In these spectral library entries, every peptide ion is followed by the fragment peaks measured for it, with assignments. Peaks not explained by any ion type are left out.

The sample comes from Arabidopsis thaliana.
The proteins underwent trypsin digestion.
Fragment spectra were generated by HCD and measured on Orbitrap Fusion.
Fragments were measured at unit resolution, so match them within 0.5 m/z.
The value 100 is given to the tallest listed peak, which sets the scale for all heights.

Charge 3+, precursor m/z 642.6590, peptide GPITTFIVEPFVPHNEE
1. 351.33, 16 b(4)-H2O
2. 452.33, 9 b(5)-H2O
3. 484.76, 22 y(8)(2+)
4. 528.34, 33 y(4)
5. 529.39, 13 y(4) 13C
6. 607.34, 22 y(5)-H2O
7. 617.35, 26 b(6)
8. 625.34, 100 y(5)
9. 712.41, 17 b(7)-H2O
10. 724.41, 38 y(6)
11. 725.37, 15 y(6) 13C
12. 730.64, 39 b(7)
13. 731.75, 11 b(7) 13C
14. 829.57, 9 b(8)
15. 854.49, 9 y(7)-NH3
16. 871.49, 9 y(7)
17. 968.62, 55 y(8)
18. 969.65, 40 y(8) 13C
Estimated confidence: 99%

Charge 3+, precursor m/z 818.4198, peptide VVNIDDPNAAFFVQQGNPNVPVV
1. 217.16, 16 y(2)
2. 313.21, 33 b(3)
3. 314.27, 100 y(3)
4. 398.37, 14 a(4)
5. 413.33, 17 y(4)
6. 527.37, 15 y(5)
7. 541.36, 19 b(5)
8. 624.45, 16 y(6)
9. 639.37, 12 b(6)-NH3
10. 721.51, 30 y(7)-NH3
11. 738.53, 15 y(7)
12. 1009.68, 13 b(10)
13. 1156.64, 13 b(11)
Estimated confidence: 99%

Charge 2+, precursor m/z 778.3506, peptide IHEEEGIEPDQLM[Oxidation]
1. 251.17, 18 b(2)
2. 279.15, 42 y(2)
3. 380.29, 15 b(3)
4. 389.31, 6 y(3)-H2O
5. 390.23, 11 y(3)-NH3
6. 407.24, 7 y(3)
7. 509.40, 16 b(4)
8. 602.38, 11 y(5)-NH3
9. 619.37, 49 y(5)
10. 638.48, 19 b(5)
11. 639.48, 9 b(5) 13C
12. 667.39, 6 a(6)
13. 677.39, 6 b(6)-H2O
14. 695.52, 33 b(6)
15. 696.43, 13 b(6) 13C
16. 730.46, 7 y(6)-H2O
17. 769.67, 6 precursor-H2O(2+)
18. 780.54, 20 a(7)
19. 790.56, 6 b(7)-H2O
20. 808.57, 54 b(7)
21. 809.56, 20 b(7) 13C
22. 909.55, 6 a(8)
23. 919.65, 8 b(8)-H2O
24. 937.59, 100 b(8)
25. 938.59, 34 b(8) 13C
26. 1149.82, 6 b(10)
27. 1277.91, 18 b(11)
28. 1278.87, 9 b(11) 13C
29. 1390.92, 8 b(12)
Estimated confidence: 99%

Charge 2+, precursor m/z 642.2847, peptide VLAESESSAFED
1. 213.20, 27 b(2)
2. 245.13, 100 y(2)-H2O
3. 263.15, 22 y(2)
4. 284.26, 11 b(3)
5. 392.13, 7 y(3)-H2O
6. 410.24, 12 y(3)
7. 413.37, 9 b(4)
8. 500.41, 8 b(5)
9. 611.42, 9 b(6)-H2O
10. 716.50, 7 b(7)
11. 803.57, 7 b(8)
12. 874.61, 21 b(9)
13. 875.69, 9 b(9) 13C
Estimated confidence: 99%